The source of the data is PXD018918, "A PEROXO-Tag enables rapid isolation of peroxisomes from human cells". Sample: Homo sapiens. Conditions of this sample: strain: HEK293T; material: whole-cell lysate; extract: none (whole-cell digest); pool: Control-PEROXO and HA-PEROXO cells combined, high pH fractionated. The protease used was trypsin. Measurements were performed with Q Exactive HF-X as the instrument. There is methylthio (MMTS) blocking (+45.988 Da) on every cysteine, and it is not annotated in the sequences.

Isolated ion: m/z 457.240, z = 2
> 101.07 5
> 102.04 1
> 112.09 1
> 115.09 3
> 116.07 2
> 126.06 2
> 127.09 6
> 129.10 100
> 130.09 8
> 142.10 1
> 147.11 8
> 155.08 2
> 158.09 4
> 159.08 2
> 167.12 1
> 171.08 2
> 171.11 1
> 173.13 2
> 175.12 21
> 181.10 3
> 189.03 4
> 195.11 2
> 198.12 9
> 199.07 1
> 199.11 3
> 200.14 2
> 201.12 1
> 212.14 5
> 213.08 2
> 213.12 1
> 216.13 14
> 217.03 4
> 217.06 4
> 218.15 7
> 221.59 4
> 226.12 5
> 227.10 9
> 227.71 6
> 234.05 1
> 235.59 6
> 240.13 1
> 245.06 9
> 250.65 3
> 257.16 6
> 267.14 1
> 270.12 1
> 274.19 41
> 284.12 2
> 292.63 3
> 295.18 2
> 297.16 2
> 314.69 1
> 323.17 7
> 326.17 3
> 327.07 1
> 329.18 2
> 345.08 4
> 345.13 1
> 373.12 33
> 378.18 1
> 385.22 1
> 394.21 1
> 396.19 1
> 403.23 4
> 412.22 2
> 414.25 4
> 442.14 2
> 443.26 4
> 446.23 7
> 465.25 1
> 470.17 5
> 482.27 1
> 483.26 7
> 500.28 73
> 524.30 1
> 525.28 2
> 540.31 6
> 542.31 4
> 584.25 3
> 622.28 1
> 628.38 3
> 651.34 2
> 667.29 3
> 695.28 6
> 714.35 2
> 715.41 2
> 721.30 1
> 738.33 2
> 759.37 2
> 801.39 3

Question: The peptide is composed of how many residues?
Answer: 8 amino acid residues.

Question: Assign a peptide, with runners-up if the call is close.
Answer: (pyro)-QSSKPEVR
Match confidence: 99%

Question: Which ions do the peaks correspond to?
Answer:
mz,ion
101.07,imm Q
112.09,imm R-NH3
158.09,y1-NH3
171.08,a2
175.12,y1
199.07,b2
250.65,y4^2
257.16,y2-NH3
274.19,y2
314.69,y5^2
326.17,int PEV
385.22,y3-H2O
396.19,b4-H2O
403.23,y3
482.27,y4-H2O
483.26,y4-NH3
500.28,y4
622.28,b6-H2O
628.38,y5
715.41,y6

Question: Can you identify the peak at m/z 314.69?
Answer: m/z: 314.69 | Ion: y5^2 | Description: the last 5 residues (KPEVR), charge 2+

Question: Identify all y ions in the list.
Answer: y1, y2, y3, y4, y5 and y6.

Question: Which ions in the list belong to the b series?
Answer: b2.